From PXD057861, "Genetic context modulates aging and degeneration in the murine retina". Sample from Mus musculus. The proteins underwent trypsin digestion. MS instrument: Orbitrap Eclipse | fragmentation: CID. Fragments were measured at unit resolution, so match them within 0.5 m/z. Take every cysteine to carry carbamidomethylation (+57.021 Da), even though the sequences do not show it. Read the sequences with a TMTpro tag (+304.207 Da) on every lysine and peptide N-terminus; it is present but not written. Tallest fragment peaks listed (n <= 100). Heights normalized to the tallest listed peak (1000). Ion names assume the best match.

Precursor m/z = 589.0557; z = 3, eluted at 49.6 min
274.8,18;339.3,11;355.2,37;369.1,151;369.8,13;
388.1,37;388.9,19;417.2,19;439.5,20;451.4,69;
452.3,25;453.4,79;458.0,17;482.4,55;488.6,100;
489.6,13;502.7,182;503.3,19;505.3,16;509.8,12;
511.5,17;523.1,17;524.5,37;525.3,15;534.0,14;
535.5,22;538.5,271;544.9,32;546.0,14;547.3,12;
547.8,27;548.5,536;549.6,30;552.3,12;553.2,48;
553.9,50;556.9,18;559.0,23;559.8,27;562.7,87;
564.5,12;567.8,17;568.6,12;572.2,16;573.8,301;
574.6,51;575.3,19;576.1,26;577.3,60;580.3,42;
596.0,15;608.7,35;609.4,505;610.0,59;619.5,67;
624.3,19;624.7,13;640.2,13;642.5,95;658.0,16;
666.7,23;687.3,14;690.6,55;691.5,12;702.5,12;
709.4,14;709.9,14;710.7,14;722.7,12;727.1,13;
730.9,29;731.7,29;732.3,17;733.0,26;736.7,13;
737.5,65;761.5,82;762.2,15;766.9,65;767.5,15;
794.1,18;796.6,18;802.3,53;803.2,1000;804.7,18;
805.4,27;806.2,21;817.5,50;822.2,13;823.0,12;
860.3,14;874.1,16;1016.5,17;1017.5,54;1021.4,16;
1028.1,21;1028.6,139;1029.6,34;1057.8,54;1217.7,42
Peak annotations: 369.1 (b1^2); 451.4 (y1); 452.3 (y1 isotope); 453.4 (b3^2); 502.7 (b4^2); 538.5 (b5^2); 548.5 (y2); 549.6 (y2 isotope); 573.8 (b6^2); 609.4 (b7^2); 619.5 (y3); 690.6 (y4); 691.5 (y4 isotope); 737.5 (b1); 761.5 (y5); 817.5 (b2-NH3); 1028.6 (y8); 1029.6 (y8 isotope); 1057.8 (b5-H2O); 1217.7 (b7)
Rank 1: KPAVAAAPK
Estimated confidence: 0.99
Calculated monoisotopic mass: 1764.1443 Da | Explained intensity: 47% | Cleavages seen: 7 of 8 | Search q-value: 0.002 | Protein's organism: Mus musculus | Residues whose order the peaks leave open: P2-A3